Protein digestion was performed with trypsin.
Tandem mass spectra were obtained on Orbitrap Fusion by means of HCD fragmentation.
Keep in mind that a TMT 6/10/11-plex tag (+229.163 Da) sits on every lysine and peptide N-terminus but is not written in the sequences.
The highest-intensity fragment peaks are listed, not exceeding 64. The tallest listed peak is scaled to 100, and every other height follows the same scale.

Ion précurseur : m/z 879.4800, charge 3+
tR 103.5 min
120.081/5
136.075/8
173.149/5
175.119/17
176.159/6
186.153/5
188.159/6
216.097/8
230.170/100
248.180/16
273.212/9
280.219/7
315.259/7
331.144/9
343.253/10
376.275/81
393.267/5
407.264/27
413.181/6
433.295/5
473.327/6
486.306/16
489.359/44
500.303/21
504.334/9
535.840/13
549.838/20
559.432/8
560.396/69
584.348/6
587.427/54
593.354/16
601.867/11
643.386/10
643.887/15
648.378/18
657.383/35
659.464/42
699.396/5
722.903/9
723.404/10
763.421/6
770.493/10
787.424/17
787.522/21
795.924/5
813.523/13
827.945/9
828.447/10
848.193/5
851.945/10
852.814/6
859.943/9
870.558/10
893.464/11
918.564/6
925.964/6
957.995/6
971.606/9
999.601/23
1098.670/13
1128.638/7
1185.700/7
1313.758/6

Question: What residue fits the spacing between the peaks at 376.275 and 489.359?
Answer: Taking the difference yields 113.084, in agreement with leucine or isoleucine (L/I), residue mass 113.084.

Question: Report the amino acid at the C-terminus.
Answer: K, that is, lysine.

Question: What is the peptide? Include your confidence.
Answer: KPEWVSQMEEM(+15.99)QVALK (fairly high, 90%); else KPEWVSQM(+15.99)EEMQVALK (very low, 5%)

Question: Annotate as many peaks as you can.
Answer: y1 +K 376.275 | y2 +L 489.359 | y3 +A 560.396 | y4 +V 659.464 | y5 +Q 787.522 | b1 +K 587.427 | b3 +PE 813.523 | b3 2+ 407.264 | b4 +W 999.601 | b4 2+ 500.303 | b5 +V 1098.670 | b5 2+ 549.838 | b6 +S 1185.700 | b6 2+ 593.354 | b7 +Q 1313.758 | b7 2+ 657.383 | b8 2+ +M 722.903 | b9 2+ +E 787.424 | b10 2+ +E 851.945 | y5-NH3 770.493 | y6-CH4SO 870.558 | y8-CH4SO 1128.638 | b6-H2O 2+ 584.348 | b7-H2O 2+ 648.378 | a1 559.432 | a4 971.606 | SQ internal 216.097 | PEW internal 413.181 | whole tag 230.170 | b8 2+ 13C 723.404

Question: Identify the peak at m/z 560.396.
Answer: m/z 560.396 represents y3, namely the last 3 residues (ALK), charge 1+.